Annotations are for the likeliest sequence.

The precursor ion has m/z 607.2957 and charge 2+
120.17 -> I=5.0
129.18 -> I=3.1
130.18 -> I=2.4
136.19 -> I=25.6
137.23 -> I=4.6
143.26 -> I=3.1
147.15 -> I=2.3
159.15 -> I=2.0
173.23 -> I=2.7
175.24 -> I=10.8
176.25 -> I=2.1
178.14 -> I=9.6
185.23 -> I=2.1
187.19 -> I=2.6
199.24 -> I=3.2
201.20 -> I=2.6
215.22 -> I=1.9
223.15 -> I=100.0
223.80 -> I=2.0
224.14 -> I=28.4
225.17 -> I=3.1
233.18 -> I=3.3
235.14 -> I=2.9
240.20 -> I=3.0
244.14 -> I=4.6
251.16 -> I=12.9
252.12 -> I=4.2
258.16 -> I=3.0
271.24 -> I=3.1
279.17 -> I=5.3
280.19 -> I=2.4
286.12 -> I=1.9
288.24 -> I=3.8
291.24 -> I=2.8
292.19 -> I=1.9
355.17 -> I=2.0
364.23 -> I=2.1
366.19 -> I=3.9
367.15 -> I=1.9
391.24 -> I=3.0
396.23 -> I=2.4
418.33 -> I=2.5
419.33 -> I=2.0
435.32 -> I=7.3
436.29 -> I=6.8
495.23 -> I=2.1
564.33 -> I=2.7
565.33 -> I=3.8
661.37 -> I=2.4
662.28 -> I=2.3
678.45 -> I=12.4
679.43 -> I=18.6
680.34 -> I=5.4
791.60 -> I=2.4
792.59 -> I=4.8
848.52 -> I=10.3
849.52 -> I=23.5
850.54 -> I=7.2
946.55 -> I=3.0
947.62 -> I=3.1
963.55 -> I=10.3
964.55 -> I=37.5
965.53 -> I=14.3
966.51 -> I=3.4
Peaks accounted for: 175.24 y1+ +R; 288.24 y2+ +L; 435.32 y3+ +F; 564.33 y4+ +E; 678.45 y5+ +N; 791.60 y6+ +I; 848.52 y7+ +G; 963.55 y8+ +D; 251.16 b2+ +SY; 366.19 b3+ +D; 271.24 y2-NH3+; 418.33 y3-NH3+; 661.37 y5-NH3+; 946.55 y8-NH3+; 233.18 b2-H2O+; 223.15 a2+; 120.17 immonium F; 136.19 immonium Y
Candidates, best first:
  SYDGINEFLR (99%)
Modified residues: none
Mass error: -0.5 ppm
Matched intensity: 46%
Bond coverage: 8 of 9
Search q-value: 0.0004
Protein match: protein disulfide-isomerase (412526, A0A7M7R900)
Residues: 366-375
Protein's organism: Apis mellifera
Termini: one end was not made by the enzyme
Residues whose order the peaks leave open: S1-Y2

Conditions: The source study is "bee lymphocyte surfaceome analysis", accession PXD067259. Source species: Apis mellifera. The sample: material: hemocytes; extract: cell-surface tryptic shaving peptides. The protease here was trypsin. Recorded with HCD fragmentation (instrument: Orbitrap Exploris 240). Expect fragment mass errors of up to 0.5 m/z.